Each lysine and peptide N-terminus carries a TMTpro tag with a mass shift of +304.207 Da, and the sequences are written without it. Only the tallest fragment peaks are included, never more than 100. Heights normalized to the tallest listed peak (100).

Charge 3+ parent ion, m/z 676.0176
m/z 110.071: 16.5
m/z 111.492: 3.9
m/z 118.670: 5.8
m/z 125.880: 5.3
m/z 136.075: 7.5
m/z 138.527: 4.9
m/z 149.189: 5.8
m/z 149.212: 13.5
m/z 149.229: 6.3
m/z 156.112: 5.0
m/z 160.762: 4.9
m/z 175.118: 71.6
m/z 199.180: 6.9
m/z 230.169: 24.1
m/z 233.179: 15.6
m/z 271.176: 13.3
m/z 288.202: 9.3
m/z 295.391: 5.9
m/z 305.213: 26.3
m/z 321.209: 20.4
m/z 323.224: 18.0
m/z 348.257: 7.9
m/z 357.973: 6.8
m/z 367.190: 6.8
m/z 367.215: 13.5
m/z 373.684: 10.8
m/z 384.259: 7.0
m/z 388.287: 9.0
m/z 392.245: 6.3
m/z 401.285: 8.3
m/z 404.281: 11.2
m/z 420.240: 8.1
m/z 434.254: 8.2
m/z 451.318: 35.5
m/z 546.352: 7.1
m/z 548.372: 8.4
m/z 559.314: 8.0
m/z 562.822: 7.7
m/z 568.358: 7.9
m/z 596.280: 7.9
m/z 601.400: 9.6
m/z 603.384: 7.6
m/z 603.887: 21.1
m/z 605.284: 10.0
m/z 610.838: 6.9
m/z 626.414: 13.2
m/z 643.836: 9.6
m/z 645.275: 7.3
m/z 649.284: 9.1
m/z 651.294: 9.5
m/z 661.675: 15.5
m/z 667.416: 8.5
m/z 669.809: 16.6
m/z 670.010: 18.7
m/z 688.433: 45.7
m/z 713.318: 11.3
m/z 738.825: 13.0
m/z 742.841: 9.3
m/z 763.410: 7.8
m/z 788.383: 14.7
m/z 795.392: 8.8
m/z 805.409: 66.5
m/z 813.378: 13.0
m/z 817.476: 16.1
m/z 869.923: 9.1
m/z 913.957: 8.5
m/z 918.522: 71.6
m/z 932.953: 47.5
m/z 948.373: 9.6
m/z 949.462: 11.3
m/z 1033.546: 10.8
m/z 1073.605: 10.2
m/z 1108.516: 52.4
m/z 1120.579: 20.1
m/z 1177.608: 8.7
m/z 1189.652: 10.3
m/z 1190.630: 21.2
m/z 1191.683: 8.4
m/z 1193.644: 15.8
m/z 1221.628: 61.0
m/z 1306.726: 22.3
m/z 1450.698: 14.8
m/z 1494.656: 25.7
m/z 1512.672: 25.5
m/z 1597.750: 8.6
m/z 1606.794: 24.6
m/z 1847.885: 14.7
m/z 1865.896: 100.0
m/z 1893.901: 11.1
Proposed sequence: DRGGDTSDTESSIIIR (0.99)
Modifications: only the fixed ones | Molecular formula: C76[13C]7H141N23[15N]2O33 | Precursor error: +0.5 ppm | Intensity explained: 48%
Labelled peaks: {"175.118": "y(1) +R", "288.202": "y(2) +I", "401.285": "y(3) +I", "601.400": "y(5) +SI", "688.433": "y(6) +S", "817.476": "y(7) +E", "918.522": "y(8) +T", "1033.546": "y(9) +D", "1120.579": "y(10) +S", "1221.628": "y(11) +T", "1450.698": "y(14) +GGD", "1606.794": "y(15) +R", "420.240": "b(1) +D", "805.409": "b(5)", "1108.516": "b(8) +TSD", "605.284": "b(9)(2+) +T", "669.809": "b(10)(2+) +E", "713.318": "b(11)(2+) +S", "1512.672": "b(12) +S", "813.378": "b(13)(2+) +I", "869.923": "b(14)(2+) +I", "271.176": "y(2)-NH3", "384.259": "y(3)-NH3", "795.392": "y(15)-NH3(2+)", "559.314": "b(2)-NH3", "788.383": "b(5)-NH3", "596.280": "b(9)-H2O(2+)", "1494.656": "b(12)-H2O", "392.245": "a(1)", "670.010": "precursor-H2O(3+)", "305.213": "cleaved tag"}

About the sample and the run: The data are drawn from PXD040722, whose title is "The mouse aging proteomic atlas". organism=Mus musculus. Sample details: strain: C57BL/6J; genotype: wild type; mixed in run: ages 6, 15, 24 and 30 months. Protein cleavage by trypsin. The mass spectrometer used for acquisition was Orbitrap Fusion Lumos.